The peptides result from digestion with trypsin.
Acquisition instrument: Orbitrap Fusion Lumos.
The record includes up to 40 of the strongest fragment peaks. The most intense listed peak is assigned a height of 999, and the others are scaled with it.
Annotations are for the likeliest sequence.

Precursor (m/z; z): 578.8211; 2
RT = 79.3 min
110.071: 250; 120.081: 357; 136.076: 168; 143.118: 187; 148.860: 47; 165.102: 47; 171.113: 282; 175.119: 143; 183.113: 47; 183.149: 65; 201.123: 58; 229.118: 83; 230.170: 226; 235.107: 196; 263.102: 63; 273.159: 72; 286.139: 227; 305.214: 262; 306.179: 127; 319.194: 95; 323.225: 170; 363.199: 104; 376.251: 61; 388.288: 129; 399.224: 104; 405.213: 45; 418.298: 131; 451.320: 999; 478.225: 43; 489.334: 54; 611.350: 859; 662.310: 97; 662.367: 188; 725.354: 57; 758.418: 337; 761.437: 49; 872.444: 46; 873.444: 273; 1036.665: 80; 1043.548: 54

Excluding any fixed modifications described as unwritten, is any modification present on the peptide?
Yes. Modification list: carbamidomethylation on C6 and a TMTpro tag on K7.

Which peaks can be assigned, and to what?
y1+ (451.320), y2+ (611.350), y3+ (758.418), y4+ (873.444), y6+ (1043.548), b2+ (171.113), b4+ (399.224), a2+ (143.118), int. LD-CO (201.123), int. LD (229.118), int. DF-CO (235.107), int. DF (263.102), int. GLD (286.139), immonium F (120.081), cleaved tag (305.214)

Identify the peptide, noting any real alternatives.
IGLDFC[+57.0215]K[+304.2071] (near certain)

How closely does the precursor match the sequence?
Using the theoretical m/z of 578.8214, one obtains an error of -0.5 ppm.

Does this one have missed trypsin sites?
None were missed.